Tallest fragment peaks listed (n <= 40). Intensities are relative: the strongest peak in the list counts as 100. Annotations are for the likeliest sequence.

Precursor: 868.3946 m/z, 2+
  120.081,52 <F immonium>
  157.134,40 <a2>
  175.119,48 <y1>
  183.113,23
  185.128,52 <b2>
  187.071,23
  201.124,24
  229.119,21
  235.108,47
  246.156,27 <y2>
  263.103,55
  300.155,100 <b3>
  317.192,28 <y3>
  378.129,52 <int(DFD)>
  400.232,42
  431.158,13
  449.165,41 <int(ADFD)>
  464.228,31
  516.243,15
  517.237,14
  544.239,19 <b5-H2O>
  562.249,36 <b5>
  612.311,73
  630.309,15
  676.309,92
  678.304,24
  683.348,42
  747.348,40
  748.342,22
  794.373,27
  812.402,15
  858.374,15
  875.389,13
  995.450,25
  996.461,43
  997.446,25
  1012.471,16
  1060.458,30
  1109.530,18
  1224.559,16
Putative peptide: IADFDLSN[Deamidated]QAPDMAAR
How sure: 45%
Also possible: IADFDLSNQ[Deamidated]APDMAAR - 5%; none of these - 50%
Too few site-determining ions to place the modification firmly.

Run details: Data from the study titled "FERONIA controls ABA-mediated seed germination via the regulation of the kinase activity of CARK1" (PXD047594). The specimen is from Arabidopsis thaliana. The study asks how the receptor-like kinase FERONIA controls ABA-mediated seed germination through the cytoplasmic kinase CARK1. The single deposited run is an LC-MS/MS analysis of CARK1 protein pulled down by immunoprecipitation, used to map the residues that FER phosphorylates. IP pull-down proteins on beads denatured in GdmCl, filter-aided trypsin digestion (10 kDa), C18 stage-tip desalting; nanoLC C18 90 min gradient on Q Exactive HF-X, positive DDA top-20 HCD. Conditions of this sample: material: immunoprecipitated protein; extract: immunoprecipitation, tryptic digest. Enzymatic digestion was performed using trypsin. MS2 fragmentation method: HCD.